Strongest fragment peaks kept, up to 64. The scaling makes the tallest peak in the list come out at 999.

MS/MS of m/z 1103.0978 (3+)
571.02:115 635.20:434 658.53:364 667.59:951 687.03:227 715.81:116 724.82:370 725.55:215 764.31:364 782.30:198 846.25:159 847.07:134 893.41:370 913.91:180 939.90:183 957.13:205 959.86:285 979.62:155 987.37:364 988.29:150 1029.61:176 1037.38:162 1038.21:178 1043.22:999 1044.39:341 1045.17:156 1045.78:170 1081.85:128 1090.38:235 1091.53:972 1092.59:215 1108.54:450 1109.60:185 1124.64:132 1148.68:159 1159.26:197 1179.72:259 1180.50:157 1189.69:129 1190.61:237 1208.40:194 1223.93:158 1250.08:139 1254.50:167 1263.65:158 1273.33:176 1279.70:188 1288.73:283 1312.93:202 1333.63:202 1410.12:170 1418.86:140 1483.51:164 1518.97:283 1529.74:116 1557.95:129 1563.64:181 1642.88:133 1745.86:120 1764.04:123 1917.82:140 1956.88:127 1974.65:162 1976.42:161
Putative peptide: AAAEEDDKIFS[+79.9663]DDEEDGGPGAGGTEEGGM[+15.9949]AGAR
Estimated confidence: 99%
Not ruled out: n/a
Mods: phosphorylation on S11 and oxidation on M29; Chemical formula: C128H196N37O62PS; Calculated mass: 3306.2780 Da; Error: -1.9 ppm; Precursor neutral mass: 3306.272 Da
Identified fragments: {"y7": 635.20, "y8 +E": 764.31, "y9 +E": 893.41, "y12 +GGT": 1108.54, "y13 +A": 1179.72, "y15 +PG": 1333.63, "y15^2": 667.59, "y17^2 +GG": 724.82, "y18^2 +D": 782.30, "y19^2 +E": 846.25, "y29^2": 1483.51, "b15": 1745.86, "b17 +DG": 1917.82, "b18 +G": 1974.65, "b24^2": 1208.40, "y25-H3PO4^2": 1190.61, "b19-H3PO4^2": 987.37, "b23-H2O^2": 1148.68, "b24-H3PO4^2": 1159.26, "b25-H2O^2": 1263.65, "b12^2 or y16-H2O^2": 687.03, "b10 or y12-H2O": 1090.38, "b21-H2O^2 or y12-NH3": 1091.53, "y28^2 or b29-H3PO4^2": 1418.86}

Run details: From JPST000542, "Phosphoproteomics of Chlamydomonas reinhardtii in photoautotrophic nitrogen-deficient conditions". Sample details: organism: Chlamydomonas reinhardtii; material: cells; medium: photoautotrophic, nitrogen-deficient, air with 5% CO2. Enzyme: trypsin. Which instrument? LTQ Orbitrap. Expect fragment mass errors of up to 0.5 m/z.